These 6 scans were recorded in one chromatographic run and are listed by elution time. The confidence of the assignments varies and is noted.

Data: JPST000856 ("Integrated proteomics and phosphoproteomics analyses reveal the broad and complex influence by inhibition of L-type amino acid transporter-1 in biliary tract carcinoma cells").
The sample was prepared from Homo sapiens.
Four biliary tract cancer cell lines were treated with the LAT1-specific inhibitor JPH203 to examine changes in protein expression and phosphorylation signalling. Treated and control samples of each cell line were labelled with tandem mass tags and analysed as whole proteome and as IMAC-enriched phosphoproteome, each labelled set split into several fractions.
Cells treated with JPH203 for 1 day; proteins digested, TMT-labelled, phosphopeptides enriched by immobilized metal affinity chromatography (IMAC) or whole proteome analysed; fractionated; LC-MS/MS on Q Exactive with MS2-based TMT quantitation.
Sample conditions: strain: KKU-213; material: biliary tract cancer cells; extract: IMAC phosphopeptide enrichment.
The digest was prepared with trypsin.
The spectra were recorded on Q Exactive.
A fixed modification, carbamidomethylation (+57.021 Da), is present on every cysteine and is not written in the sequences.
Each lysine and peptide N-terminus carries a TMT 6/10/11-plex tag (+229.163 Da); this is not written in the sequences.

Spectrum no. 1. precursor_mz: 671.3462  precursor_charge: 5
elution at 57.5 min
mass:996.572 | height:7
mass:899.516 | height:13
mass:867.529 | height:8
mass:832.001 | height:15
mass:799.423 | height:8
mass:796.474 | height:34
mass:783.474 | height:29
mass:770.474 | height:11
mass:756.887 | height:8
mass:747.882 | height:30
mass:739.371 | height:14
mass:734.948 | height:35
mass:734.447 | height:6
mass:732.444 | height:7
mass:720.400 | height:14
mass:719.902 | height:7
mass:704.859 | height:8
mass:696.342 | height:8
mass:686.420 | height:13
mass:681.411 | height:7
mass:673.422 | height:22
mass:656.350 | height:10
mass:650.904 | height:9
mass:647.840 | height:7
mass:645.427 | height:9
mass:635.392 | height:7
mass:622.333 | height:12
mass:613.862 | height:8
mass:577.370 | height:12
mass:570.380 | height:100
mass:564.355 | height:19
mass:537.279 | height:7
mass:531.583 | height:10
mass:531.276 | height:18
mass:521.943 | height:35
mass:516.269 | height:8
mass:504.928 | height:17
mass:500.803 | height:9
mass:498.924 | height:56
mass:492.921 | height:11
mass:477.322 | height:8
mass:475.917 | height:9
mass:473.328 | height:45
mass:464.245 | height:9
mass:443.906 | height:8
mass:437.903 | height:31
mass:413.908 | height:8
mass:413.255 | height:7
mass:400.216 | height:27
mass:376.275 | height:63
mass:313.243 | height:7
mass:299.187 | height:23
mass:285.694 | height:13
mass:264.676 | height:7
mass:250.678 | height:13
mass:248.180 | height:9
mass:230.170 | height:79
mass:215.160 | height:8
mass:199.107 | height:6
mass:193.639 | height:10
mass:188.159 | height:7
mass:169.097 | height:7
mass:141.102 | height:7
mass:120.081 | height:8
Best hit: RAAS(ph)SDQLRDNS(ph)PPPAFKPEPPK, 0.85 / RAASS(ph)DQLRDNS(ph)PPPAFKPEPPK, 0.10
Elemental formula: C133[13C]12H235N36[15N]3O47P2
Precursor mass error: -1.2 ppm
Assigned peaks for the leading candidate:
| m/z | ion |
|---|---|
| 376.275 | y1 |
| 473.328 | y2 |
| 570.380 | y3 |
| 285.694 | y3++ |
| 796.474 | y5 |
| 577.370 | y6++ |
| 650.904 | y7++ |
| 686.420 | y8++ |
| 734.948 | y9++ |
| 783.474 | y10++ |
| 832.001 | y11++ |
| 193.639 | b1++ |
| 264.676 | b3++ |
| 681.411 | y4-H2O |
| 299.187 | b4-H3PO4++ |
| 799.423 | b6-H3PO4 |
| 400.216 | b6-H3PO4++ |
| 464.245 | b7-H3PO4++ |
| 656.350 | b10-H3PO4++ |
| 141.102 | int PA-CO |
| 169.097 | int PA |
| 673.422 | int PAFK |
| 770.474 | int PPAFK |
| 867.529 | int PPPAFK |
| 899.516 | int PAFKPE |
| 120.081 | imm F |
| 230.170 | intact tag |

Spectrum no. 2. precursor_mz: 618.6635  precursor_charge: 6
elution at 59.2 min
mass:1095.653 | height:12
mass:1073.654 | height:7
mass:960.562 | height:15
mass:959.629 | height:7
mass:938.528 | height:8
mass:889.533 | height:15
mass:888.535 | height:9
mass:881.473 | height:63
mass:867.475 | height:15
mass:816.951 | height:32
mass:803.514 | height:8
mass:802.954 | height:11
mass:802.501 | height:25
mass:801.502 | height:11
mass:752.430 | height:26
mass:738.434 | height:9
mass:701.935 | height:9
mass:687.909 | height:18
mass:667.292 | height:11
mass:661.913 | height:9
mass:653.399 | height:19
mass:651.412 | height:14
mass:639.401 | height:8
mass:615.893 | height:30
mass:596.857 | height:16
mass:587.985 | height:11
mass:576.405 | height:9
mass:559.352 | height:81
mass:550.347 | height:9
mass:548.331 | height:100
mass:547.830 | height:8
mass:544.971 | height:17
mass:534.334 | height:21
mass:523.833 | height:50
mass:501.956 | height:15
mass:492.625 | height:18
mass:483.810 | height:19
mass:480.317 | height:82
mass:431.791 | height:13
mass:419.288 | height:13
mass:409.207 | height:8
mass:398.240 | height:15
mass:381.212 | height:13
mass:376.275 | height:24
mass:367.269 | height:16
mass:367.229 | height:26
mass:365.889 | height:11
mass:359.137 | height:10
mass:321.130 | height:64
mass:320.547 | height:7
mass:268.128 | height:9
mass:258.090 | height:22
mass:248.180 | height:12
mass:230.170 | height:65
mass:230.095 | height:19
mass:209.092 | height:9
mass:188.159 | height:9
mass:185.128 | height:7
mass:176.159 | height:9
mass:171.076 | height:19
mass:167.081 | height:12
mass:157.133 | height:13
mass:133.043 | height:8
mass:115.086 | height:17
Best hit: HIKEEPLS(ph)EEEPCTSTAIASPEKK, 0.99
Elemental formula: C147[13C]16H269N34[15N]4O54PS
Precursor mass error: +0.7 ppm
Assigned peaks:
| m/z | ion |
|---|---|
| 376.275 | y1 |
| 367.269 | y2++ |
| 431.791 | y3++ |
| 959.629 | y4 |
| 320.547 | y4+++ |
| 523.833 | y5++ |
| 559.352 | y6++ |
| 615.893 | y7++ |
| 651.412 | y8++ |
| 701.935 | y9++ |
| 367.229 | b1 |
| 480.317 | b2 |
| 419.288 | b3++ |
| 483.810 | b4++ |
| 1095.653 | b5 |
| 548.331 | b5++ |
| 365.889 | b5+++ |
| 596.857 | b6++ |
| 398.240 | b6+++ |
| 653.399 | b7++ |
| 550.347 | y6-H2O++ |
| 867.475 | y12-NH3++ |
| 687.909 | b8-H3PO4++ |
| 752.430 | b9-H3PO4++ |
| 816.951 | b10-H3PO4++ |
| 881.473 | b11-H3PO4++ |
| 157.133 | int AI-CO |
| 185.128 | int AI |
| 230.095 | int PC-CO |
| 258.090 | int PC |
| 359.137 | int PCT |
| 133.043 | imm C(cam) |
| 230.170 | intact tag |

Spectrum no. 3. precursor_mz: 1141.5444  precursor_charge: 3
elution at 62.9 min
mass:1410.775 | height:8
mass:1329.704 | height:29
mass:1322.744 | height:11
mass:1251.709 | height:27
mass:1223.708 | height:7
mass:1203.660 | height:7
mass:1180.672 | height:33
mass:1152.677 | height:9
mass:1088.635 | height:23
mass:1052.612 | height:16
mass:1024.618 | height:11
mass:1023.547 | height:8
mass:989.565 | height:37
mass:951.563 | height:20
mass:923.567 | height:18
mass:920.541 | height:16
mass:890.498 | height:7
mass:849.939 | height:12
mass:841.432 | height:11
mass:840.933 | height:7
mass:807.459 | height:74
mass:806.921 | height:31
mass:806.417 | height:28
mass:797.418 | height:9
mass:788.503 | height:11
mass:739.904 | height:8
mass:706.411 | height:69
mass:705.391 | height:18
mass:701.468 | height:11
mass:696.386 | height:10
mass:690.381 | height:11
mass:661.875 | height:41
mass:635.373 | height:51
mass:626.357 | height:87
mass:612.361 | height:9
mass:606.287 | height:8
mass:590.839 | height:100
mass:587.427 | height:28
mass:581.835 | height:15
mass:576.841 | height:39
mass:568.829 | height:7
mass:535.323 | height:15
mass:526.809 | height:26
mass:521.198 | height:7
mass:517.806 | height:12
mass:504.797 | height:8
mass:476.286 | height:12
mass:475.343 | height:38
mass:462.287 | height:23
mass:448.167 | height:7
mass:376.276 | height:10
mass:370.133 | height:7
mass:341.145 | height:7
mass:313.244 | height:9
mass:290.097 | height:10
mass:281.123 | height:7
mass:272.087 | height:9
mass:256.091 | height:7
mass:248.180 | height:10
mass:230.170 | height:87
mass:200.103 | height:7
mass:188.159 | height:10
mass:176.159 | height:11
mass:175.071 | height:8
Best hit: KGGSYTQAASSDSAQGS(ph)DVS(ph)LTACKV, 0.45 / KGGSYTQAASSDS(ph)AQGSDVS(ph)LTACKV, 0.25 / KGGSYTQAASS(ph)DSAQGSDVS(ph)LTACKV, 0.25 / KGGSYTQAAS(ph)SDSAQGSDVS(ph)LTACKV, 0.05
Assigned peaks for the leading candidate:
| m/z | ion |
|---|---|
| 475.343 | y2 |
| 635.373 | y3 |
| 706.411 | y4 |
| 807.459 | y5 |
| 920.541 | y6 |
| 587.427 | b1 |
| 701.468 | b3 |
| 788.503 | b4 |
| 951.563 | b5 |
| 476.286 | b5++ |
| 1052.612 | b6 |
| 526.809 | b6++ |
| 1180.672 | b7 |
| 590.839 | b7++ |
| 1251.709 | b8 |
| 626.357 | b8++ |
| 1322.744 | b9 |
| 661.875 | b9++ |
| 705.391 | b10++ |
| 806.417 | b12++ |
| 849.939 | b13++ |
| 989.565 | y7-H3PO4 |
| 1088.635 | y8-H3PO4 |
| 1203.660 | y9-H3PO4 |
| 517.806 | b6-H2O++ |
| 581.835 | b7-H2O++ |
| 696.386 | b10-H2O++ |
| 739.904 | b11-H2O++ |
| 797.418 | b12-H2O++ |
| 840.933 | b13-H2O++ |
| 841.432 | b13-NH3++ |
| 923.567 | a5 |
| 1024.618 | a6 |
| 1152.677 | a7 |
| 1223.708 | a8 |
| 175.071 | int SS |
| 200.103 | int QA |
| 272.087 | int SSD-H2O |
| 290.097 | int SSD |
| 690.381 | int TACK |
| 230.170 | intact tag |
| 806.921 | b12++ 13C |

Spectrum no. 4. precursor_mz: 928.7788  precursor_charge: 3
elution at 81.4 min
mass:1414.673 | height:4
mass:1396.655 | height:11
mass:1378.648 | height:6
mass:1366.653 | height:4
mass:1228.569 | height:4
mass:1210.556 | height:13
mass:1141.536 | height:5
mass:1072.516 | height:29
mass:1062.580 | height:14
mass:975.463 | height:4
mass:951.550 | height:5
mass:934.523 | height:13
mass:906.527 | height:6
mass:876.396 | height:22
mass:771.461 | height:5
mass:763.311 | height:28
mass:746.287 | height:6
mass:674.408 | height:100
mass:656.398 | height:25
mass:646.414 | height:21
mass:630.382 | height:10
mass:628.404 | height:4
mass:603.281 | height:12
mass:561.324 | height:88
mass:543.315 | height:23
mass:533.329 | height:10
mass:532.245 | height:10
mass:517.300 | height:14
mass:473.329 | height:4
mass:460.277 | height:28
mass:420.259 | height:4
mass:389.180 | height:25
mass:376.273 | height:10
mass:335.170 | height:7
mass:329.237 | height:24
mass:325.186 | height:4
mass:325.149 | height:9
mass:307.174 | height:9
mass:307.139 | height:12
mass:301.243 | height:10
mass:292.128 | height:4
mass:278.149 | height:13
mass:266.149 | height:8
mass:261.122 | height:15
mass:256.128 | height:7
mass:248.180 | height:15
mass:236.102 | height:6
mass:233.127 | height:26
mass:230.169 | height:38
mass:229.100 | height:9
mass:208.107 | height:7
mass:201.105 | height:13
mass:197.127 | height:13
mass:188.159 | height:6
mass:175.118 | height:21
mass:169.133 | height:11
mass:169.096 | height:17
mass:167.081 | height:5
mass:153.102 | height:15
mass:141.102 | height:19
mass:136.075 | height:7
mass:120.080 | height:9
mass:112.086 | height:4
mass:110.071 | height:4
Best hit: VMTIPYQPMPASS(ph)PVICAGGQDR, 0.95 / VMTIPYQPMPAS(ph)SPVICAGGQDR, 0.05
Elemental formula: C114[13C]4H192N30[15N]O38PS3
Precursor mass error: +3.5 ppm
Assigned peaks for the leading candidate:
| m/z | ion |
|---|---|
| 175.118 | y1 |
| 532.245 | y5 |
| 603.281 | y6 |
| 763.311 | y7 |
| 876.396 | y8 |
| 975.463 | y9 |
| 1072.516 | y10 |
| 329.237 | b1 |
| 460.277 | b2 |
| 561.324 | b3 |
| 674.408 | b4 |
| 771.461 | b5 |
| 934.523 | b6 |
| 1062.580 | b7 |
| 746.287 | y7-NH3 |
| 1141.536 | y11-H3PO4 |
| 1228.569 | y12-H3PO4 |
| 1396.655 | y14-H3PO4 |
| 543.315 | b3-H2O |
| 656.398 | b4-H2O |
| 301.243 | a1 |
| 533.329 | a3 |
| 646.414 | a4 |
| 906.527 | a6 |
| 141.102 | int PA-CO |
| 169.096 | int PA |
| 169.133 | int PV-CO |
| 197.127 | int PV |
| 201.105 | int PM-CO |
| 229.100 | int PM |
| 233.127 | int PY-CO |
| 256.128 | int PAS |
| 261.122 | int PY |
| 292.128 | int YQ |
| 389.180 | int PYQ |
| 112.086 | imm R-NH3 |
| 136.075 | imm Y |
| 230.169 | intact tag |

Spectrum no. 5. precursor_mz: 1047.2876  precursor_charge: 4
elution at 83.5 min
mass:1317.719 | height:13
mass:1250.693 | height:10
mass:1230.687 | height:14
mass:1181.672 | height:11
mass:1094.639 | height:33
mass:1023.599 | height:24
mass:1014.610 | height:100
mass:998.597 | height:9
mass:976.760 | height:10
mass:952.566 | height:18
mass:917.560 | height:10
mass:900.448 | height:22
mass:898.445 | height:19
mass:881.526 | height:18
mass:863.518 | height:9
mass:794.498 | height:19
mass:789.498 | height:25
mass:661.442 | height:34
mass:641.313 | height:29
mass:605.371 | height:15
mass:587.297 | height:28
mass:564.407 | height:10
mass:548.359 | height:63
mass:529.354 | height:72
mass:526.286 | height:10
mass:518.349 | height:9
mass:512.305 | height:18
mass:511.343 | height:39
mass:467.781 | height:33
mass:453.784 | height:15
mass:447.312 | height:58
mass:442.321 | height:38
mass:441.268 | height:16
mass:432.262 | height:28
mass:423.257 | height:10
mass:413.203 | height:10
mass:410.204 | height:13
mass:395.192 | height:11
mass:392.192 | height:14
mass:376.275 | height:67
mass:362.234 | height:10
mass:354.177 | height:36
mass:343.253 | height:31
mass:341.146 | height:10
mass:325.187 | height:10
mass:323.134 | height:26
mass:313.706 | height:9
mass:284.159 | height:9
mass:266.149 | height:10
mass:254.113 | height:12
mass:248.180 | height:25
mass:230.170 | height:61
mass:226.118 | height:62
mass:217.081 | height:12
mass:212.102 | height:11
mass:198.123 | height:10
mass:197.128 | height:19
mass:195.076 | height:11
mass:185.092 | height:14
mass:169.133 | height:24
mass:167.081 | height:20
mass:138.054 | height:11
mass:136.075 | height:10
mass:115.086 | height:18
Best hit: LVSPPASAAASS(ph)PSSSPSPQPVSELDLSSEPQQLTAK, 0.40 / LVSPPASAAASSPSSS(ph)PSPQPVSELDLSSEPQQLTAK, 0.20 / LVSPPASAAASSPSSSPS(ph)PQPVSELDLSSEPQQLTAK, 0.20 / LVSPPASAAASSPS(ph)SSPSPQPVSELDLSSEPQQLTAK, 0.05
Assigned peaks for the leading candidate:
| m/z | ion |
|---|---|
| 376.275 | y1 |
| 447.312 | y2 |
| 548.359 | y3 |
| 661.442 | y4 |
| 789.498 | y5 |
| 917.560 | y6 |
| 1014.610 | y7 |
| 1230.687 | y9 |
| 1317.719 | y10 |
| 343.253 | b1 |
| 442.321 | b2 |
| 529.354 | b3 |
| 794.498 | b6 |
| 881.526 | b7 |
| 952.566 | b8 |
| 1023.599 | b9 |
| 1094.639 | b10 |
| 1181.672 | b11 |
| 511.343 | b3-H2O |
| 863.518 | b7-H2O |
| 1250.693 | b12-H3PO4 |
| 167.081 | int SP-H2O |
| 169.133 | int PV-CO |
| 185.092 | int SP |
| 197.128 | int PV |
| 198.123 | int PQ-CO |
| 217.081 | int SE |
| 226.118 | int PQ |
| 266.149 | int PPA |
| 284.159 | int VSP |
| 325.187 | int QPV |
| 354.177 | int PQQ |
| 410.204 | int PSPQ |
| 413.203 | int PVSE |
| 526.286 | int PVSEL |
| 641.313 | int PVSELD |
| 230.170 | intact tag |

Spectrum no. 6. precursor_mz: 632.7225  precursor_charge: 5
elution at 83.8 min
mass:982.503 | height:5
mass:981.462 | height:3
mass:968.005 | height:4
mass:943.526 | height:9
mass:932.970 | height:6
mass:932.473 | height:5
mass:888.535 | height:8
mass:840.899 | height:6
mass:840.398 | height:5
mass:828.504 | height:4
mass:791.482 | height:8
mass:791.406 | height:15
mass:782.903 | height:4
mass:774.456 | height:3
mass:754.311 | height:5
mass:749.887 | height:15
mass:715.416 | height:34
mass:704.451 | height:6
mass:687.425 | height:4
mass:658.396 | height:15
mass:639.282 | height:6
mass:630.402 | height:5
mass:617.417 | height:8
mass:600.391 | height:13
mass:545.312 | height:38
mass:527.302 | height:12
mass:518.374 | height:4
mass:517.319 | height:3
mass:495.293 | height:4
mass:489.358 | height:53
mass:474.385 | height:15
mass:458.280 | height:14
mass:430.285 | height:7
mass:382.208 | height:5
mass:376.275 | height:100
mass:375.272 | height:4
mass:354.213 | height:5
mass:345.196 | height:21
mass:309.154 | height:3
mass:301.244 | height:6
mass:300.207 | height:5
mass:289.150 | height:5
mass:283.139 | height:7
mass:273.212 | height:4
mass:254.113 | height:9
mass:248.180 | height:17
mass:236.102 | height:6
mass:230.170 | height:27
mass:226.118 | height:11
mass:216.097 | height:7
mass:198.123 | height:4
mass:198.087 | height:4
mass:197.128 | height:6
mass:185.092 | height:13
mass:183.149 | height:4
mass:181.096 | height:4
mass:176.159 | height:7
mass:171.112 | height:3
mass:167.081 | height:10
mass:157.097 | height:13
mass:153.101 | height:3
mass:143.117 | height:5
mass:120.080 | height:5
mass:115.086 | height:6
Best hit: DLSLGLDDS(ph)RTNT(ph)PQGVLPSSQLK, 0.65 / DLSLGLDDSRT(ph)NT(ph)PQGVLPSSQLK, 0.30
Assigned peaks for the leading candidate:
| m/z | ion |
|---|---|
| 376.275 | y1 |
| 489.358 | y2 |
| 617.417 | y3 |
| 704.451 | y4 |
| 791.482 | y5 |
| 888.535 | y6 |
| 968.005 | y15++ |
| 345.196 | b1 |
| 458.280 | b2 |
| 545.312 | b3 |
| 658.396 | b4 |
| 715.416 | b5 |
| 828.504 | b6 |
| 943.526 | b7 |
| 600.391 | y3-NH3 |
| 687.425 | y4-NH3 |
| 774.456 | y5-NH3 |
| 527.302 | b3-H2O |
| 749.887 | b12-H3PO4++ |
| 840.398 | b13-H3PO4++ |
| 981.462 | b16-H3PO4++ |
| 430.285 | a2 |
| 517.319 | a3 |
| 630.402 | a4 |
| 143.117 | int LG-CO |
| 157.097 | int GV |
| 167.081 | int PS-H2O |
| 171.112 | int LG |
| 185.092 | int PS |
| 198.087 | int TN-H2O |
| 198.123 | int PQ-CO |
| 216.097 | int TN |
| 226.118 | int PQ |
| 283.139 | int PQG |
| 382.208 | int PQGV |
| 495.293 | int PQGVL |
| 230.170 | intact tag |
| 840.899 | b13-H3PO4++ 13C |